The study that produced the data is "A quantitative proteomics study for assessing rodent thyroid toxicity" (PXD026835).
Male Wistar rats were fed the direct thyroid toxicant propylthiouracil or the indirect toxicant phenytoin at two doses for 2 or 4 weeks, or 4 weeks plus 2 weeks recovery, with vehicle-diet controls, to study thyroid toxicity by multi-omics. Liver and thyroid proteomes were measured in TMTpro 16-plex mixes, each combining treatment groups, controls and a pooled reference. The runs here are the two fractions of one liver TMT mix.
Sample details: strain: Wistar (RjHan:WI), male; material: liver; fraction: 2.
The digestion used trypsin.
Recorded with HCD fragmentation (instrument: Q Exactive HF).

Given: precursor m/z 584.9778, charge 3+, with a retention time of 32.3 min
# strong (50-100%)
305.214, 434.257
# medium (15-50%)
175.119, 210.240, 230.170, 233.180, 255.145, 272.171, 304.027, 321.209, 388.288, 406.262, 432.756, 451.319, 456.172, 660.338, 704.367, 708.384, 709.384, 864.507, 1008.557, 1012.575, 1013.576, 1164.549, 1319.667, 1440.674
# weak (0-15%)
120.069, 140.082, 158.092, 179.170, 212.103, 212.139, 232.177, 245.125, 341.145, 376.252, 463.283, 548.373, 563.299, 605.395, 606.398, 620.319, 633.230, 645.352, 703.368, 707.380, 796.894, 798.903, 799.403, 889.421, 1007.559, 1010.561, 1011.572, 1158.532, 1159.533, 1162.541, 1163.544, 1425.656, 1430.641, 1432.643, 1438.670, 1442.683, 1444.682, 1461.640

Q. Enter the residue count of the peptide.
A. The peptide is 9 residues long.

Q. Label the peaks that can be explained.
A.
y(1)-NH3: 158.092
y(1): 175.119
y(2)-NH3: 255.145
y(2): 272.171
intact tag: 305.214
PNE internal: 341.145
a(1): 406.262
y(4)^2+: 432.756
b(1): 434.257
PNED internal: 456.172
b(3): 645.352
y(8)^2+: 660.338
y(4): 864.507
b(5): 889.421
y(8): 1319.667

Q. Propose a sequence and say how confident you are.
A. [TMTpro]-EPNEDC[Carbamidomethyl]K[TMTpro]PR
Probability correct: 0.99

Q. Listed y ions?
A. y1, y2, y4 and y8.

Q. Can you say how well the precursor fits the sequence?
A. -0.3 ppm, based on a calculated m/z of 584.9780.